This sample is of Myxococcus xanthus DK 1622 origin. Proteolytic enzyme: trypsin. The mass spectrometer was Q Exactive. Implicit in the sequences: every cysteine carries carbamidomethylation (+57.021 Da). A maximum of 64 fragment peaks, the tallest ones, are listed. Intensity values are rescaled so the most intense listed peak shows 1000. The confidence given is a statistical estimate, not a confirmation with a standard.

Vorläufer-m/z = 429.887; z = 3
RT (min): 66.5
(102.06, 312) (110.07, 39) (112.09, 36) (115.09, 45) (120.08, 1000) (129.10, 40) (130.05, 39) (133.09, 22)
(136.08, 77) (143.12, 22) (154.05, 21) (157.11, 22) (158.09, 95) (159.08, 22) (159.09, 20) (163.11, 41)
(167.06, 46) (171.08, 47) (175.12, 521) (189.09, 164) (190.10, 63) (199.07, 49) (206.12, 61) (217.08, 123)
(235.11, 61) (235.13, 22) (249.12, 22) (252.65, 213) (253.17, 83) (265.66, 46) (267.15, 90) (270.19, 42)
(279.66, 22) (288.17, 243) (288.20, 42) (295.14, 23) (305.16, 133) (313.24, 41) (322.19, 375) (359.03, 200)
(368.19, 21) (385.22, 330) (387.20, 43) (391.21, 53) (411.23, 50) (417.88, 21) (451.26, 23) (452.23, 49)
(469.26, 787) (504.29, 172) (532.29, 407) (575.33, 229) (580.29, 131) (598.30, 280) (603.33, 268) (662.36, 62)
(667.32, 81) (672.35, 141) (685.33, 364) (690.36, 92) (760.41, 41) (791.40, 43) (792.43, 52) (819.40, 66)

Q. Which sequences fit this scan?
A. LRDFASEFFR, probability 99%

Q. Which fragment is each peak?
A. E immonium (102.06); R-NH3 immonium (112.09); F immonium (120.08); y1-H2O (157.11); y1-NH3 (158.09); internal-AS (159.08); y1 (175.12); internal-SE-CO (189.09); internal-SE-H2O (199.07); internal-SE (217.08); y3(2+) (235.13); b2-NH3 (253.17); internal-FF-CO (267.15); b2 (270.19); internal-FF (295.14); y2-NH3 (305.16); y2 (322.19); b3-NH3 (368.19); b3 (385.22); y3 (469.26); a4 (504.29); b4 (532.29); a5 (575.33); y4-H2O (580.29); y4 (598.30); b5 (603.33); a6 (662.36); y5-H2O (667.32); b6-H2O (672.35); y5 (685.33); b6 (690.36); a7 (791.40); b7 (819.40)

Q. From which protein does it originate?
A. Uncharacterized protein (MXAN_4413, Q1D439), residues 436 to 445.